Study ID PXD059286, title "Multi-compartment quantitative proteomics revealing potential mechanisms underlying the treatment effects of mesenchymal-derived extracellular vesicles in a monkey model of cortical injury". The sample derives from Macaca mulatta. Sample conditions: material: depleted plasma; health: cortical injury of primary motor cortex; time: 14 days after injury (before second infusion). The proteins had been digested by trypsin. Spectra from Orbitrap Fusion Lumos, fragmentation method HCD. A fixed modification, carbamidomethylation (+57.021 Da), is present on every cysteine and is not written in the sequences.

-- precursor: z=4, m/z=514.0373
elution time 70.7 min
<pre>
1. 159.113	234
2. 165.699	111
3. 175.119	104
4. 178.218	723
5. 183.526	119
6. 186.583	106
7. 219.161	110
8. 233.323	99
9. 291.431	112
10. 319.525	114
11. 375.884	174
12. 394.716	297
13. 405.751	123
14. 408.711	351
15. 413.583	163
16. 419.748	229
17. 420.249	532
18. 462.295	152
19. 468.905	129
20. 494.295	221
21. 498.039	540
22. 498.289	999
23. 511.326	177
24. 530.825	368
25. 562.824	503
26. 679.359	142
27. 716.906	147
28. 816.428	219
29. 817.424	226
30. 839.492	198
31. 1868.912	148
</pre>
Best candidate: VFREFHLHLRLPM[Oxidation]SVR (highly likely)
Calculated mass: 2052.1204 Da | Precursor error: -0.1 ppm | Matched intensity: 46% | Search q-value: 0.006 | Observed mass: 2052.120 Da | Stretches of unproven order: V1-F5, L9-V15
Identified fragments: y1 = 175.119; y8++ = 494.295; y9++ = 562.824; b5 = 679.359; b6 = 816.428; b6++ = 408.711; y8-CH4SO++ = 462.295; y9-CH4SO++ = 530.825; prec-CH4SO++++ = 498.039; prec-CH4SO++++ iso1 = 498.289